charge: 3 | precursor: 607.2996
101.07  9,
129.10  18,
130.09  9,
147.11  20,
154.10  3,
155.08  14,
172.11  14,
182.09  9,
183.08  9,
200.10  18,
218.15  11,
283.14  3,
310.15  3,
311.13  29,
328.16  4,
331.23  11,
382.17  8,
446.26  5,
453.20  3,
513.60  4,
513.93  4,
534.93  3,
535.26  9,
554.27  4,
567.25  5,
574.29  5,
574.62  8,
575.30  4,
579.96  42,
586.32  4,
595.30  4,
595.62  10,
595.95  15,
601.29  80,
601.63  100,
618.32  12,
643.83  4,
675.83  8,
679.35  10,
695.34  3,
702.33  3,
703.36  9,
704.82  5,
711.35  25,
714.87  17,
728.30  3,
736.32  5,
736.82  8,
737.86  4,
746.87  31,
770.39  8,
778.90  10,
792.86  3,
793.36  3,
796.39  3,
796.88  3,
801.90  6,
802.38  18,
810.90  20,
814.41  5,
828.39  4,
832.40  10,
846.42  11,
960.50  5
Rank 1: QAQAADKM[Oxidation]KEQEDLAK - 99%
Precursor mass error: -0.7 ppm
Share of listed intensity explained: 80%
From protein: ADP-ribosylation factor GTPase-activating protein 3 (ARFGAP3, Q9NP61)
Species: Homo sapiens
Measured neutral mass: 1818.877 Da
Stretches of unproven order: none
Annotation:
- 101.07: a_1
- 129.10: y_1-H2O
- 130.09: y_1-NH3
- 147.11: y_1
- 172.11: a_2
- 182.09: b_2-H2O
- 183.08: b_2-NH3
- 200.10: b_2
- 218.15: y_2
- 310.15: b_3-H2O
- 311.13: b_3-NH3
- 328.16: b_3
- 331.23: y_3
- 382.17: b_4-NH3
- 446.26: y_4
- 453.20: b_5-NH3
- 554.27: y_9^2+
- 567.25: b_6-H2O
- 575.30: y_5
- 586.32: y_10-CH4SO^2+
- 601.29: precursor-H2O^3+
- 601.63: precursor-NH3^3+
- 618.32: y_10^2+
- 643.83: y_11-CH4SO^2+
- 675.83: y_11^2+
- 679.35: y_12-CH4SO^2+
- 695.34: b_7-H2O
- 703.36: y_6
- 711.35: y_12^2+
- 714.87: y_13-CH4SO^2+
- 736.32: b_13-H2O^2+
- 736.82: b_13-NH3^2+
- 737.86: y_13-H2O^2+
- 746.87: y_13^2+
- 778.90: y_14-CH4SO^2+
- 792.86: b_14-H2O^2+
- 793.36: b_14-NH3^2+
- 796.39: b_8-CH4SO
- 801.90: y_14-H2O^2+
- 802.38: y_14-NH3^2+
- 810.90: y_14^2+
- 814.41: y_15-CH4SO^2+
- 828.39: b_15-H2O^2+
- 832.40: y_7
- 846.42: y_15^2+
- 960.50: y_8

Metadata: Organism(s): Homo sapiens. The protease here was trypsin. Peptides were fragmented with HCD.